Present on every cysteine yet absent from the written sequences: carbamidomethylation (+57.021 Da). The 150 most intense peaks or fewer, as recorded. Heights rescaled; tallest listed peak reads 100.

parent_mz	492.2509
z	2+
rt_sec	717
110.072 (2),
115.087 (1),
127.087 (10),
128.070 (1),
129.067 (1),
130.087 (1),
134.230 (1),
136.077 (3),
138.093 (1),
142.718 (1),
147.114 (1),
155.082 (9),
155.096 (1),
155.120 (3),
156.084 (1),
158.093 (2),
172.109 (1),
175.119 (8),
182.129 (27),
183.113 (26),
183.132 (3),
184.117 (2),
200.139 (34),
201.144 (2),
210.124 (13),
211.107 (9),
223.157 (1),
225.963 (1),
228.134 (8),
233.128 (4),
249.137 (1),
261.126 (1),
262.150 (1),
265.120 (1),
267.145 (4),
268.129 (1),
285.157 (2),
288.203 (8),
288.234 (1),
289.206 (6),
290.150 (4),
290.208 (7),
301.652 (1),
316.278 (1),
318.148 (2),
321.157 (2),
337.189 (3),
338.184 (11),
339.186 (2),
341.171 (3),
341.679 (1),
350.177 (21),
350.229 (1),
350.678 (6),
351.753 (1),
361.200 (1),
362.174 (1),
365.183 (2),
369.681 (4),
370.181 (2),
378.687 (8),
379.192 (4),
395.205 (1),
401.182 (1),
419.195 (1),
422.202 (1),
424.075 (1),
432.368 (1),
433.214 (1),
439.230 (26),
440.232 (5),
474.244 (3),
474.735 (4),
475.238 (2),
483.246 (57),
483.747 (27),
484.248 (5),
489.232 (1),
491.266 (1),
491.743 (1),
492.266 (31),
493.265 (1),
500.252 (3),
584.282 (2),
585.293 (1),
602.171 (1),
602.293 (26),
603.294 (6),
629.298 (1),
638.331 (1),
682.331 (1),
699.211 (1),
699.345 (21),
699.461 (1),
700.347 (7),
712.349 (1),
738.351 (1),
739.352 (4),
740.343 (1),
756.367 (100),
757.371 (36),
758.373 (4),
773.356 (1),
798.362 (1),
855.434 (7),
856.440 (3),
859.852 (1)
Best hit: QVGPYTYR (confidence 99%)
Modifications: none; Matched intensity: 74%; Cleavages seen: 7 of 7; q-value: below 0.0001
Interpreted peaks:
mz,ion
127.087,internal GP-CO
136.077,Y immonium
155.082,internal GP
156.084,internal GP M+1
158.093,y1-NH3
175.119,y1
200.139,a2
201.144,a2 M+1
210.124,b2-H2O
211.107,b2-NH3
228.134,b2
265.120,internal YT
267.145,b3-H2O
268.129,b3-NH3
285.157,b3
301.652,y4++
318.148,internal GPY
321.157,y2-NH3
338.184,y2
339.186,y2 M+1
341.171,y5-H2O++
350.177,y5++
350.678,y5++ M+1
362.174,internal PYT
365.183,b4-NH3
369.681,y6-H2O++
370.181,y6-H2O++ M+1
378.687,y6++
379.192,y6++ M+1
419.195,internal GPYT
422.202,y3-NH3
439.230,y3
440.232,y3 M+1
483.246,precursor-H2O++
483.747,precursor-H2O++ M+1
484.248,precursor-H2O++ M+2
584.282,y4-H2O
602.293,y4
603.294,y4 M+1
629.298,b6-NH3
699.345,y5
700.347,y5 M+1
738.351,y6-H2O
756.367,y6
757.371,y6 M+1
758.373,y6 M+2
855.434,y7
856.440,y7 M+1

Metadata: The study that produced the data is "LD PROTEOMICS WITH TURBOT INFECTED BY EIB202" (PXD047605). The sample was obtained from Scophthalmus maximus. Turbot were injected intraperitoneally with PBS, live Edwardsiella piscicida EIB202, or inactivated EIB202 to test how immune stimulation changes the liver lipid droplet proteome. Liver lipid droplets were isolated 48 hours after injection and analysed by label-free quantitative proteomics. The sample: material: liver lipid droplets; time: 48 hours post-injection; treatment: PBS injection (control). The protein sample was treated with trypsin for digestion. For these measurements the instrument was Q Exactive HF and fragmentation was done by HCD.